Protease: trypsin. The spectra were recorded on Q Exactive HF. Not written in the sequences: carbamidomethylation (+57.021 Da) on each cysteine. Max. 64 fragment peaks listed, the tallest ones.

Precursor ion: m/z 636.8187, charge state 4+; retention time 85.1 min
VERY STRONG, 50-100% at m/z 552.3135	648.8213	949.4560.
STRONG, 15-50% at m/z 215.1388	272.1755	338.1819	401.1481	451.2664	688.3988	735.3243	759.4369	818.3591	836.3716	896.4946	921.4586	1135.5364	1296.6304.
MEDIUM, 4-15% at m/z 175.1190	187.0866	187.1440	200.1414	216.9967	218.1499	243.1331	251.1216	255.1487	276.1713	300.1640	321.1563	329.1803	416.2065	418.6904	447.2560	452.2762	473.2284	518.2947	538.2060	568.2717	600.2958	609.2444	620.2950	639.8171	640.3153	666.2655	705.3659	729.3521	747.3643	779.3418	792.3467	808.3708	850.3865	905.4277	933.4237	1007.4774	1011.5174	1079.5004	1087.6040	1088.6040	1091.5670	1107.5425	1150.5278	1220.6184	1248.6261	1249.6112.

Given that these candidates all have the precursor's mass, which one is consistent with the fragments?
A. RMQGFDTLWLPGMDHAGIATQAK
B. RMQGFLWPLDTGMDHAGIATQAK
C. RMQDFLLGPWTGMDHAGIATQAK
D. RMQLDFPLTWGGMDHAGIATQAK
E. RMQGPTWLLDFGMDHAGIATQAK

A, RMQGFDTLWLPGMDHAGIATQAK. Ion types: b and y; matched: 21 for A, 11 for B, 9 for C, 9 for D and 10 for E.

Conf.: 0.99
Peak assignments: 187.1440 -> internal TL-CO | 200.1414 -> y_2-H2O | 215.1388 -> internal TL | 218.1499 -> y_2 | 329.1803 -> y_3-NH3 | 401.1481 -> internal PGMD | 416.2065 -> b_3 | 418.6904 -> b_7(2+) | 447.2560 -> y_4 | 473.2284 -> b_4 | 518.2947 -> y_5 | 538.2060 -> internal PGMDH | 568.2717 -> b_9(2+) | 600.2958 -> y_12(2+) | 609.2444 -> internal PGMDHA | 620.2950 -> b_5 | 639.8171 -> y_13-H2O(2+) | 640.3153 -> y_13-H2O(2+) isotope | 648.8213 -> y_13(2+) | 688.3988 -> y_7 | 705.3659 -> y_14(2+) | 735.3243 -> b_6 | 759.4369 -> y_8 | 818.3591 -> b_7-H2O | 836.3716 -> b_7 | 896.4946 -> y_9 | 921.4586 -> a_8 | 949.4560 -> b_8 | 1011.5174 -> y_10 | 1107.5425 -> a_9 | 1135.5364 -> b_9 | 1220.6184 -> a_10 | 1248.6261 -> b_10 | 1296.6304 -> y_13
Another precursor seems to contribute: EIFKNDPYKLELIEEHSEDAGGLTIYR, 5+, precursor 636.72. Ions: 175.1190 -> y_1 | 243.1331 -> b_2 | 338.1819 -> y_2 | 451.2664 -> y_3 | 552.3135 -> y_4 | 747.3643 -> b_6 | 1007.4774 -> b_8